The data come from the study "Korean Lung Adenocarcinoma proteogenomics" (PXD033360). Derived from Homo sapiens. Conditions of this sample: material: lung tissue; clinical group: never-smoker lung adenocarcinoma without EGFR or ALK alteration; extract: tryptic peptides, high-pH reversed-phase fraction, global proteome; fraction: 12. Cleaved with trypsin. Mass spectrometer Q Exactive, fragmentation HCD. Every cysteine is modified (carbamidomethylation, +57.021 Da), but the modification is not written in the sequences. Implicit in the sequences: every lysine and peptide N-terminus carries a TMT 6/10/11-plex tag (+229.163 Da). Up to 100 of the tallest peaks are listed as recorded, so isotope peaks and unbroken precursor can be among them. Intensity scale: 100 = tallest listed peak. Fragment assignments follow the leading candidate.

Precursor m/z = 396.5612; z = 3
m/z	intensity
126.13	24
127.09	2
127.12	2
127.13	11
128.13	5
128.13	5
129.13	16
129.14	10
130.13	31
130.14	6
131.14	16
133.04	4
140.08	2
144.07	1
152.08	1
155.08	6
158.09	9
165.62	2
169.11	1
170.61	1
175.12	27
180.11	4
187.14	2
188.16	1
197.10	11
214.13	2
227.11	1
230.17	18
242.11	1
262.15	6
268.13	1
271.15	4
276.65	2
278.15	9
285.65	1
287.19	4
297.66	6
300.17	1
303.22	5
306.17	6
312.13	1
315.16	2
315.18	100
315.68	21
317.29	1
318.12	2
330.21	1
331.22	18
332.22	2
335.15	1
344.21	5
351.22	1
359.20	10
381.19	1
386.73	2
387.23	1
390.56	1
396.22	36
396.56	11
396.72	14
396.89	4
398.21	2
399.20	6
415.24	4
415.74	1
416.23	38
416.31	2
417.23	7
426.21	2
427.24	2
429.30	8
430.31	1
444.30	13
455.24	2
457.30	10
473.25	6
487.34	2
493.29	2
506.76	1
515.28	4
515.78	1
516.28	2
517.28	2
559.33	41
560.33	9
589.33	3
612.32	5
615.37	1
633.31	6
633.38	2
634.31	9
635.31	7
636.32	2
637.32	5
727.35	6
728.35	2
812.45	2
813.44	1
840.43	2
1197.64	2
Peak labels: 175.12: y1 +R; 262.15: y2 +S; 359.20: y3 +P; 180.11: y3++; 416.23: y4 +G; 315.18: y6++ +GR; 331.22: b1 +T; 444.30: b2 +L; 559.33: b3 +D; 386.73: b5++ +GR; 415.24: b6++ +G; 158.09: y1-NH3; 398.21: y4-H2O; 399.20: y4-NH3; 278.15: y5-NH3++; 612.32: y6-NH3; 306.17: y6-H2O++; 727.35: y7-NH3; 840.43: y8-NH3; 812.45: b6-NH3; 303.22: a1; 416.31: a2; 390.56: precursor-H2O+++; 396.56: precursor+++; 127.09: int. GP-CO; 155.08: int. GP; 214.13: int. GR; 242.11: int. GPS; 271.15: int. GRG; 230.17: whole tag; 126.13: reporter ion; 127.12: reporter ion; 127.13: reporter ion; 128.13: reporter ion; 128.13: reporter ion; 129.13: reporter ion; 129.14: reporter ion; 130.13: reporter ion; 130.14: reporter ion; 131.14: reporter ion; 315.68: y6++ isotope; 332.22: b1 isotope; 387.23: b5++ isotope; 396.89: precursor+++ isotope; 415.74: b6++ isotope; 417.23: y4 isotope; 560.33: b3 isotope; 728.35: y7-NH3 isotope; 813.44: b6-NH3 isotope
Sequence: TLDGRGPSR - 99%
Modifications: only the fixed ones | Calculated mass: 1186.6621 Da | Precursor error: -0.3 ppm | Explained intensity: 73% | Bonds covered: 7 of 8 | Taxon: Homo sapiens | Peptide ends: one end was not made by the enzyme | Order taken from the database: G4-R5